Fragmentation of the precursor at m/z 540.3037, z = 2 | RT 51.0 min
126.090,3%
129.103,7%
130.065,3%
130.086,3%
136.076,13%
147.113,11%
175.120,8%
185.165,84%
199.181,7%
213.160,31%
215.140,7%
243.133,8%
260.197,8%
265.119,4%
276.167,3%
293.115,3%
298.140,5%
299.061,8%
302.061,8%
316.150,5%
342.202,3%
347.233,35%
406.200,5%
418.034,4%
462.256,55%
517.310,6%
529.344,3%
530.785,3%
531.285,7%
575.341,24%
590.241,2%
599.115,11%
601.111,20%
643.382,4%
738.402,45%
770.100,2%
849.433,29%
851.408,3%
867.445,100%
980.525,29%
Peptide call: VLEYLN(deam)SIK (prob. 0.99)
Chemical formula: C50H82N10O16
Monoisotopic mass: 1078.5910 Da
Cleavages seen: 8 of 8
Taxon: Plasmodium falciparum
What each peak is: 129.103 y1-H2O, 130.086 y1-NH3, 136.076 immonium Y, 147.113 y1, 185.165 a2, 213.160 b2, 215.140 internal-LE-CO, 243.133 internal-LE, 260.197 y2, 265.119 internal-EY-CO, 293.115 internal-EY, 298.140 internal-LN(deam)S-H2O, 316.150 internal-LN(deam)S, 342.202 b3, 347.233 y3, 406.200 internal-LEY, 462.256 y4, 575.341 y5, 738.402 y6, 849.433 y7-H2O, 867.445 y7, 980.525 y8

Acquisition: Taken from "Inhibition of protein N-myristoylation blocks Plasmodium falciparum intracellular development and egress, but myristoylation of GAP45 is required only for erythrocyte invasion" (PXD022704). Species sampled: Plasmodium falciparum 3D7. Sample details: strain: 3D7; material: schizont-stage parasites (saponin-lysed infected erythrocytes); treatment: vehicle (DMSO); time: 11 hours labelling, 34 to 45 hours post-invasion; medium: RPMI 1640 with Albumax II; extract: YnMyr-labelled proteins, neutravidin enriched. Protease: trypsin. The experiment used Q Exactive as its mass spectrometer.